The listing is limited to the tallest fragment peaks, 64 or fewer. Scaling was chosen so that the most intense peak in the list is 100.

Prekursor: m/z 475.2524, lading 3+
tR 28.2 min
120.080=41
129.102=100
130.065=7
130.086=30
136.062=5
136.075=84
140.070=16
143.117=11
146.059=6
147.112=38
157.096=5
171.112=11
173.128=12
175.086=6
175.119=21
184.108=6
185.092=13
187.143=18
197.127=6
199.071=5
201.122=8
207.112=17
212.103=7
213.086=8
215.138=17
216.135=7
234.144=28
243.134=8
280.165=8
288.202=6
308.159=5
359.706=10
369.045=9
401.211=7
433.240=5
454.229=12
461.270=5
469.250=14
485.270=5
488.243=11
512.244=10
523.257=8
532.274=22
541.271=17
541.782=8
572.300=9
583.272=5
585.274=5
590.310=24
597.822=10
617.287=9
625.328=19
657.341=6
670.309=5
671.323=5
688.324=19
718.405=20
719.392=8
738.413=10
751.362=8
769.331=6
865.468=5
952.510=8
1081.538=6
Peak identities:
F immonium	120.08
y1-H2O	129.10
y1-NH3	130.09
y1	147.11
b2-H2O	212.10
b2-NH3	213.09
y2-H2O	216.14
y2	234.14
y6++	359.71
y7++	433.24
b4-H2O	454.23
y4	461.27
parent-H2O+++	469.25
int KEQV	485.27
y9-H2O++	532.27
y9++	541.27
y5-H2O	572.30
y5	590.31
y10++	597.82
b6-H2O	688.32
y6	718.41
y7	865.47
y8	952.51
y9	1081.54
Leading candidate: QTLESFKEQVSK
P(correct): 0.99
Could also be: none in contention
Mass error: -0.1 ppm
Bond coverage: 9 of 11
Residues the ladder does not order: Q1-T2, Q9-V10

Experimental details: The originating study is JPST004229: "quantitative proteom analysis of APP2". The sample material stems from Arabidopsis thaliana. Protease for the digest: trypsin. Instrument: Orbitrap Exploris 480; fragmentation: HCD.